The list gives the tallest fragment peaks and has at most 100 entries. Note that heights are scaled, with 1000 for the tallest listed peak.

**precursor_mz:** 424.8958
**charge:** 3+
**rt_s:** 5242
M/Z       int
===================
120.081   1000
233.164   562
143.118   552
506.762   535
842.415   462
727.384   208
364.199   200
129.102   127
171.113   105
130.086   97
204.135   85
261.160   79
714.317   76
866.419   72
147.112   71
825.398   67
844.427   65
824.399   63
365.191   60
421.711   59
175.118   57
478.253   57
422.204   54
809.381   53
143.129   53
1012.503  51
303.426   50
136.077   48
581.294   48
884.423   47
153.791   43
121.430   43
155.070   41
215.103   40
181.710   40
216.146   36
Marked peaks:
- y1 +K, 147.112
- y2 +G, 204.135
- y6, 727.384
- y6^2, 364.199
- y7 +D, 842.415
- y7^2, 421.711
- y8^2 +I, 478.253
- y9^2 +G, 506.762
- b2 +FI, 261.160
- y1-H2O, 129.102
- y1-NH3, 130.086
- y7-H2O, 824.399
- y7-NH3, 825.398
- a2, 233.164
- internal IG-CO, 143.118
- internal IG, 171.113
- Imm-F, 120.081
- Imm-Y, 136.077
Leading candidate: FIGIDFRGYGK
ID confidence: 99%
PTMs: none
Elemental formula: C61H89N15O15
Monoisotopic mass: 1271.6663 Da
Bond coverage: 6 of 10
Species: Bacillus atrophaeus
Neutral mass: 1271.666 Da

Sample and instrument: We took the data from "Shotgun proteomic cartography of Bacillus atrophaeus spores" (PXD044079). The sample analysed here came from Bacillus atrophaeus ATCC 9372. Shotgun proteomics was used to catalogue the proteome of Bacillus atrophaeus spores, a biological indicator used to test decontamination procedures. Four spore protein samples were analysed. Recorded for this sample: strain: ATCC 9372; material: spores; extract: SDS-PAGE single band, trypsin digest. The digesting enzyme was trypsin. Spectra from Q Exactive HF.